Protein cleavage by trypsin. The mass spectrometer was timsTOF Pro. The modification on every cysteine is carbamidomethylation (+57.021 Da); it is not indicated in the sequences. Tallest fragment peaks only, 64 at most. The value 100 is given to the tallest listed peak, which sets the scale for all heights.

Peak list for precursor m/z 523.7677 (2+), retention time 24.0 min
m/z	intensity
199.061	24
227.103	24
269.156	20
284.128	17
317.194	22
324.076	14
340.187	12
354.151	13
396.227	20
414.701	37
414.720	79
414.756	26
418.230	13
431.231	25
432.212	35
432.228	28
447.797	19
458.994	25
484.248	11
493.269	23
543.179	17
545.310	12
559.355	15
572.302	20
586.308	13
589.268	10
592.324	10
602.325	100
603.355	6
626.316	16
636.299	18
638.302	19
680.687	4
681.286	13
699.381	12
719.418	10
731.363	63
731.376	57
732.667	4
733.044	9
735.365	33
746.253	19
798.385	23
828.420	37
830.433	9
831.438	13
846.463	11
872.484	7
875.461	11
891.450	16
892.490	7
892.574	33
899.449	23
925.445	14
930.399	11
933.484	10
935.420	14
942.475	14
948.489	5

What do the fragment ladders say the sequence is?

Neutral mass 1045.521 Da (precursor m/z 523.7677, 2+).

y series read C-terminus first; origin at water plus a proton (19.018):
y(n) 317.194: +298.176 = a gap, not read here
y(n) 432.228: +115.034 = D
y(n) 545.310: +113.082 = L/I
y(n) 602.325: +57.015 = G
y(n) 731.363: +129.038 = E
y(n) 828.420: +97.057 = P
y(n) 899.449: +71.029 = A
The last y ion falls 147.08 short of MH+, which corresponds to F

These steps get as far as FAPEGLD[298.176], leaving the gaps open. Mass does not tell L from I, so L stands for either.

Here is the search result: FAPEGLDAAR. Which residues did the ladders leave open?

Gap 298.176 -> AAR (298.175)
Peptide mass: 1045.519 Da (calculated).

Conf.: 99%
Fragment annotation: 317.19 y3, 414.72 y8++, 432.23 y4, 545.31 y5, 602.33 y6, 731.36 y7, 828.42 y8, 899.45 y9